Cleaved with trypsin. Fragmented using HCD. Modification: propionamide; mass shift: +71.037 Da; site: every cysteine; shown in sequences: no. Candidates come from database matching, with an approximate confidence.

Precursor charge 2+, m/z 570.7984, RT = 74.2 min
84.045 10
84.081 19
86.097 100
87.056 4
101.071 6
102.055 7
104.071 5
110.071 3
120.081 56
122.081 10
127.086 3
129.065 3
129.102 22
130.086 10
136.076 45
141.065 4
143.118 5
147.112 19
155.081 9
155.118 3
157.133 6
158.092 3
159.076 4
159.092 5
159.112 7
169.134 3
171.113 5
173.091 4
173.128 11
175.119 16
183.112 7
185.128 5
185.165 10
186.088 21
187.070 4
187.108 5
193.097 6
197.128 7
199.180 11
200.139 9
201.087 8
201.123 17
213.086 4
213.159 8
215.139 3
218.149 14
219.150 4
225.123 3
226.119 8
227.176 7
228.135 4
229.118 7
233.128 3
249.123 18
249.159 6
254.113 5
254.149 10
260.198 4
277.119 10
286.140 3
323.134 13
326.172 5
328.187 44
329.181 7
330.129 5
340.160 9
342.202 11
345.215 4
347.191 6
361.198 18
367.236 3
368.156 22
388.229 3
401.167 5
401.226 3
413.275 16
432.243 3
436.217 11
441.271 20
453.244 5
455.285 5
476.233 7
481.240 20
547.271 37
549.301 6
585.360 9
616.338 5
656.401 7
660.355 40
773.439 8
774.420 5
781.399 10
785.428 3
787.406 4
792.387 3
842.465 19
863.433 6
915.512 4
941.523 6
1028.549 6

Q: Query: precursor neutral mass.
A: A neutral mass of 1139.582 Da follows from (m/z − 1.00728) × 2.

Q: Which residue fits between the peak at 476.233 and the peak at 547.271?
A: For a gap of 71.038, the match is alanine (A), with residue mass 71.037.

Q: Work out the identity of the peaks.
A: 84.045 a1, 84.081 immonium K-17, 86.097 immonium L/I, 87.056 immonium N, 101.071 immonium Q, 102.055 immonium E, 129.102 y1-18, 130.086 y1-17, 147.112 y1, 155.081 a2, 200.139 y2-18, 201.123 y2-17, 218.149 y2, 226.119 a3, 254.113 b3, 329.181 y3-18, 330.129 internal AEE, 340.160 a4, 347.191 y3, 368.156 b4, 401.167 internal AEEA, 453.244 a5, 476.233 y4, 481.240 b5, 547.271 y5, 660.355 y6, 773.439 y7

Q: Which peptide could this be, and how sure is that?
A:
1. (pyro)-QAANIIAEEAK - 99%

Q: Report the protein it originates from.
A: Small ribosomal subunit protein uS2c (rps2, G9FIC8, Phaeocystis antarctica), residues 75 to 85 (other genes whose proteins hold it: 1).

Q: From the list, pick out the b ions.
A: b3, b4 and b5.